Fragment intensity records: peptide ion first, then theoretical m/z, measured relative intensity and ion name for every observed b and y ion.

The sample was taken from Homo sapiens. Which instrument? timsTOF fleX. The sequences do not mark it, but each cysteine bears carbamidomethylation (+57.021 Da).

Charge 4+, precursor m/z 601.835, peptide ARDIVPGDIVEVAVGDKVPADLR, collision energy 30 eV
[
412.72 | 755 = b8²⁺
457.26 | 234 = y8²⁺
474.27 | 670 = y4
518.79 | 1000 = b10²⁺
555.32 | 255 = b5
570.82 | 627 = y11²⁺
571.32 | 713 = y5
620.36 | 904 = y12²⁺
684.88 | 851 = y13²⁺
709.40 | 724 = b7
734.41 | 904 = y14²⁺
798.48 | 681 = y7
824.43 | 585 = b8
876.98 | 383 = y17²⁺
917.51 | 787 = b18²⁺
925.50 | 702 = y18²⁺
937.51 | 904 = b9
1069.60 | 489 = y10
1335.73 | 776 = b13
]

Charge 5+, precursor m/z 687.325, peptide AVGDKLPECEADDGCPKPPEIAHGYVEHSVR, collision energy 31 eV
[
343.16 | 266 = b4
473.74 | 867 = y8²⁺
498.28 | 310 = y4
542.27 | 405 = y9²⁺
577.79 | 734 = y10²⁺
584.34 | 646 = b6
627.32 | 544 = y5
681.39 | 411 = b7
698.85 | 386 = y12²⁺
726.39 | 354 = y6
747.38 | 361 = y13²⁺
795.90 | 1000 = y14²⁺
810.44 | 361 = b8
859.95 | 437 = y15²⁺
889.45 | 551 = y7
908.48 | 424 = y16²⁺
946.47 | 677 = y8
988.49 | 190 = y17²⁺
1017.00 | 418 = y18²⁺
1083.53 | 184 = y9
1312.09 | 418 = y23²⁺
1400.60 | 361 = b13
]

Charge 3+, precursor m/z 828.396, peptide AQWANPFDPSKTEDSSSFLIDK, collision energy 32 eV
[
200.10 | 201 = b2
262.14 | 76 = y2
375.22 | 134 = y3
386.18 | 347 = b3
405.22 | 109 = y7²⁺
457.22 | 258 = b4
488.31 | 162 = y4
570.77 | 137 = y10²⁺
571.26 | 786 = b5
621.30 | 130 = y11²⁺
621.80 | 194 = b11²⁺
635.38 | 95 = y5
668.32 | 131 = b6
672.32 | 139 = b12²⁺
685.35 | 162 = y12²⁺
722.41 | 191 = y6
728.86 | 118 = y13²⁺
736.84 | 198 = b13²⁺
777.39 | 423 = y14²⁺
794.36 | 274 = b14²⁺
809.44 | 307 = y7
815.38 | 93 = b7
834.90 | 98 = y15²⁺
837.87 | 80 = b15²⁺
881.39 | 124 = b16²⁺
896.47 | 184 = y8
908.44 | 79 = y16²⁺
924.91 | 232 = b17²⁺
930.41 | 254 = b8
956.96 | 1000 = y17²⁺
998.44 | 39 = b18²⁺
1011.50 | 280 = y9
1013.98 | 490 = y18²⁺
1027.46 | 36 = b9
1049.50 | 895 = y19²⁺
1054.98 | 115 = b19²⁺
1111.52 | 80 = b20²⁺
1114.50 | 102 = b10
1140.54 | 63 = y10
1142.54 | 990 = y20²⁺
1169.04 | 191 = b21²⁺
1241.59 | 137 = y11
1242.59 | 69 = b11
1456.72 | 77 = y13
]

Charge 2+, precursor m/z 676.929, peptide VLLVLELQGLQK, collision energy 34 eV
[
326.24 | 1000 = b3
425.31 | 228 = b4
445.28 | 250 = y4
538.40 | 605 = b5
573.34 | 361 = y5
686.42 | 156 = y6
780.52 | 505 = b7
815.46 | 206 = y7
908.58 | 522 = b8
928.55 | 422 = y8
1027.61 | 561 = y9
1140.70 | 256 = y10
1253.78 | 444 = y11
]

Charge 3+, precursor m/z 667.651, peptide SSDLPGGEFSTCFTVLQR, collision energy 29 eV
[
290.10 | 349 = b3
303.18 | 260 = y2
403.18 | 137 = b4
416.26 | 717 = y3
462.24 | 368 = y7²⁺
500.24 | 358 = b5
512.77 | 311 = y8²⁺
515.33 | 307 = y4
557.26 | 396 = b6
616.38 | 495 = y5
629.82 | 472 = y10²⁺
722.85 | 325 = y12²⁺
743.32 | 344 = b8
751.36 | 245 = y13²⁺
763.45 | 986 = y6
799.89 | 1000 = y14²⁺
856.43 | 368 = y15²⁺
890.39 | 165 = b9
923.48 | 278 = y7
977.42 | 439 = b10
1024.52 | 420 = y8
1078.47 | 283 = b11
1238.50 | 297 = b12
1258.62 | 260 = y10
]